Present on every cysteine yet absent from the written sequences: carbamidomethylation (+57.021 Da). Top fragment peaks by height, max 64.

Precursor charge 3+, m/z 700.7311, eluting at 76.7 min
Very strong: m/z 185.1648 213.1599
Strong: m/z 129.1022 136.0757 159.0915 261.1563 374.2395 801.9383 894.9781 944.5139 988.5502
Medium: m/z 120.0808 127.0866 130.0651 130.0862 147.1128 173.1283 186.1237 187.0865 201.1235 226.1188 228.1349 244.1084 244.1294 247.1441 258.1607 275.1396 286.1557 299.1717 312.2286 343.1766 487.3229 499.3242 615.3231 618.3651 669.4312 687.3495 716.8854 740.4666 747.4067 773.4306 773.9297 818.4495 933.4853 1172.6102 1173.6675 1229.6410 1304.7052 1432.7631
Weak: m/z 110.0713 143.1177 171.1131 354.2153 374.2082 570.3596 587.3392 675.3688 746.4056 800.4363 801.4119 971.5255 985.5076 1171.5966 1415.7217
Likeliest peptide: VIVWGLGAMGKGIAEMLLNK [confident]
Modified residues: none; Chemical formula: C96H162N24O24S2; Share of listed intensity explained: 78%; Measured neutral mass: 2099.171 Da; Order taken from the database: V1-I2, G7-A8, G10-K11, G12-I13
What each peak is:
* 147.11 = y1
* 261.16 = y2
* 374.24 = y3
* 487.32 = y4
* 618.37 = y5
* 747.41 = y6
* 374.21 = y6 2+
* 818.45 = y7
* 988.55 = y9
* 1173.67 = y11
* 587.34 = y11 2+
* 1304.71 = y12
* 1432.76 = y14
* 716.89 = y14 2+
* 773.43 = y15 2+
* 801.94 = y16 2+
* 894.98 = y17 2+
* 944.51 = y18 2+
* 213.16 = b2
* 312.23 = b3
* 129.10 = y1-H2O
* 130.09 = y1-NH3
* 244.13 = y2-NH3
* 800.44 = y7-H2O
* 801.41 = y7-NH3
* 971.53 = y9-NH3
* 185.16 = a2
* 143.12 = int(GL-CO)
* 171.11 = int(GL)
* 186.12 = int(GK)
* 228.13 = int(LN)
* 244.11 = int(WG)
* 258.16 = int(VW-CO)
* 286.16 = int(VW)
* 299.17 = int(GLGA)
* 343.18 = int(VWG)
* 159.09 = W immonium
* 773.93 = y15 2+ iso1

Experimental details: Enzyme: trypsin. MS2 spectra: HCD, acquired on Orbitrap Exploris 480.